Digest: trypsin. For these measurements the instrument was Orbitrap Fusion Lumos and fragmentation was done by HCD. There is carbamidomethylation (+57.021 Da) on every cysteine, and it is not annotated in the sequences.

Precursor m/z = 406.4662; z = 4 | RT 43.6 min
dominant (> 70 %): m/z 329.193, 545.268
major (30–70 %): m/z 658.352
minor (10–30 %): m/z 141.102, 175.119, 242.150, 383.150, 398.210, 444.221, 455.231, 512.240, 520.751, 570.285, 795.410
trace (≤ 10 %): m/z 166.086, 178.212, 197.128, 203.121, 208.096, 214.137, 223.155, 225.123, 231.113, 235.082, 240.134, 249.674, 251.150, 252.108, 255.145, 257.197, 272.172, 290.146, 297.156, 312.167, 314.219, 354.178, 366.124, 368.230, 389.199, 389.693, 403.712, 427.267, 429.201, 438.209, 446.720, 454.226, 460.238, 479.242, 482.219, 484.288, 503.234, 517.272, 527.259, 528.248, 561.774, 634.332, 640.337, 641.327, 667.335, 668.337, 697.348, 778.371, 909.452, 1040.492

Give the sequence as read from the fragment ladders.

The 4+ precursor at m/z 406.4662 corresponds to a neutral mass of 1621.836 Da.

y ladder, starting at 19.018 for water plus a proton, read from the C-terminus:
y1 175.119: +156.101 = R
y2 272.172: +97.053 = P
y3 329.193: +57.021 = G
y4 444.221: +115.028 = D
y5 545.268: +101.047 = T
y6 658.352: +113.084 = L/I
y7 795.410: +137.058 = H
y8 909.452: +114.042 = N
y9 1040.492: +131.040 = M
What is left from the last y ion to MH+: 582.35 = an unresolved gap

Take a proton (1.007) as the start and read the b series from the N-terminus:
b2 242.150: +241.143 = maybe L/I + Q; order not shown
b 484.288: +242.138 = maybe E + L/I, or K + N; order not shown

Given the precursor mass, the b ion at 484.288 and the y ion at 1040.492 break bonds that are 99.07 apart: V

Partial sequence: <241.143><242.138>VMNHLTDGPR. Read L as L or I.

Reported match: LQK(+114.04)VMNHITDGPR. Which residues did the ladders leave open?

241.143 Da is LQ, whose residues add up to 241.143.
242.138 Da is K(+114.04), whose residues add up to 242.138.
Total: 1621.836 Da calculated, 1621.836 Da from the precursor.

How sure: confident
Ions assigned:
ion	m/z
y1+	175.119
int(HI-CO)	223.155
b2-NH3+	225.123
b2+	242.150
int(HI)	251.150
int(NH)	252.108
y2-NH3+	255.145
y2+	272.172
y3-NH3+	312.167
y3+	329.193
int(MNH)	383.150
y7-H2O++	389.199
y7-NH3++	389.693
y7++	398.210
y4+	444.221
y8-NH3++	446.720
y8++	455.231
int(VMNH)	482.219
b3+	484.288
y9-NH3++	512.240
y9++	520.751
y5-H2O+	527.259
y5+	545.268
y10-NH3++	561.774
y10++	570.285
y6-H2O+	640.337
y6-NH3+	641.327
y6+	658.352
b11-H2O++	667.335
y7+	795.410
y8+	909.452
y9+	1040.492